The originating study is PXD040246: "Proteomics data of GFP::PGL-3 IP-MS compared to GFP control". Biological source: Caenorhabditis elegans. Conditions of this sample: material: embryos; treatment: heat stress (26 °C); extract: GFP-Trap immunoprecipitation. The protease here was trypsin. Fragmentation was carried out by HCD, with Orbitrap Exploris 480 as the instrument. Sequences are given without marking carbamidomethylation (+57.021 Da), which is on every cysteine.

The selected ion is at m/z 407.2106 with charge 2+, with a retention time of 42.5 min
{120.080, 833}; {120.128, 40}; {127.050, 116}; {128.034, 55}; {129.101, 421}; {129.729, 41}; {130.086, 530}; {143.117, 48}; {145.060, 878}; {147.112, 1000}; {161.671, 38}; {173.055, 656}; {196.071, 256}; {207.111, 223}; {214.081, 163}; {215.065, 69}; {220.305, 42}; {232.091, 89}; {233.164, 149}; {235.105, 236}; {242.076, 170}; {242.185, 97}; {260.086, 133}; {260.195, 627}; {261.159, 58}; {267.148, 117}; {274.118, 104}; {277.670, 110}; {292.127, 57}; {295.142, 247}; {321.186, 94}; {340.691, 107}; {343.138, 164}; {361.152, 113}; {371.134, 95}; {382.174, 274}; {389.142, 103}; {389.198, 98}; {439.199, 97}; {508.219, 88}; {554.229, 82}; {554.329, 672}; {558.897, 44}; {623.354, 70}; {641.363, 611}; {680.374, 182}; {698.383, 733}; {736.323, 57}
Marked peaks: {"120.080": "imm(F)", "129.101": "y1-H2O", "130.086": "y1-NH3", "145.060": "a2", "147.112": "y1", "173.055": "b2", "207.111": "internal-SF-CO", "232.091": "a3", "233.164": "internal-FL-CO", "235.105": "internal-SF", "242.076": "b3-H2O", "242.185": "y2-H2O", "260.086": "b3", "260.195": "y2", "261.159": "internal-FL", "267.148": "internal-FF-CO", "274.118": "internal-GSF-H2O", "277.670": "y4++", "292.127": "internal-GSF", "295.142": "internal-FF", "321.186": "y5++", "340.691": "y6-H2O++", "382.174": "internal-SFF", "389.142": "b4-H2O", "554.329": "y4", "623.354": "y5-H2O", "641.363": "y5", "680.374": "y6-H2O", "698.383": "y6"}
Candidates:
1. N[+0.9840]GSFFLK: almost certain
Mods: deamidation on N1 | Chemical formula: C39H56N8O11 | Calculated monoisotopic mass: 812.4069 Da | Error: -0.3 ppm | Matched intensity: 85% | Bonds covered: 5 of 6 | Protein's organism: Caenorhabditis elegans | Neutral mass: 812.407 Da